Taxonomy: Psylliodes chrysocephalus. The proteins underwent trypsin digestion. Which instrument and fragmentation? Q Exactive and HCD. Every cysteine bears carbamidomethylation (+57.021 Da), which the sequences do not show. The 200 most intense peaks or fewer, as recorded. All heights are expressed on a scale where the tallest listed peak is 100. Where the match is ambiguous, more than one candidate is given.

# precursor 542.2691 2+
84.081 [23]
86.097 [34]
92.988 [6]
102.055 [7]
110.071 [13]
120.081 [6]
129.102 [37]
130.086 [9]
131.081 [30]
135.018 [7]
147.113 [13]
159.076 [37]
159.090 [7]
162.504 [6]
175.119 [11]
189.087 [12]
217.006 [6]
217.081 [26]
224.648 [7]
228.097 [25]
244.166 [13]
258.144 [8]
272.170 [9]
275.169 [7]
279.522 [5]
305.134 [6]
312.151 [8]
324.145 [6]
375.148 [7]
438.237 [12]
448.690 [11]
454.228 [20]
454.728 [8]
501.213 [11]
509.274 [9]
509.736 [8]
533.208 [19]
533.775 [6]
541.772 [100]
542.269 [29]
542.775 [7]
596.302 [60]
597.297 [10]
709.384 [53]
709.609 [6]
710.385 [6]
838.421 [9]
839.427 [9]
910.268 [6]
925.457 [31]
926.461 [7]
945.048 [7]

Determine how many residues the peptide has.
Length: 10 residues.

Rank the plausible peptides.
ASSELSAYQK - 99%

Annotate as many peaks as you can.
[(147.113, "y1"), (275.169, "y2"), (438.237, "y3"), (509.274, "y4"), (596.302, "y5"), (709.384, "y6"), (838.421, "y7"), (925.457, "y8"), (159.076, "b2"), (375.148, "b4"), (129.102, "y1-H2O"), (130.086, "y1-NH3"), (258.144, "y2-NH3"), (454.228, "y8-H2O^2+"), (228.097, "b3-H2O"), (131.081, "a2"), (542.269, "p^2+"), (189.087, "SE-CO internal"), (217.081, "SE internal"), (84.081, "immonium K-NH3"), (86.097, "immonium L/I"), (102.055, "immonium E"), (454.728, "y8-H2O^2+ M+1"), (542.775, "p^2+ M+1"), (710.385, "y6 M+1"), (839.427, "y7 M+1"), (926.461, "y8 M+1")]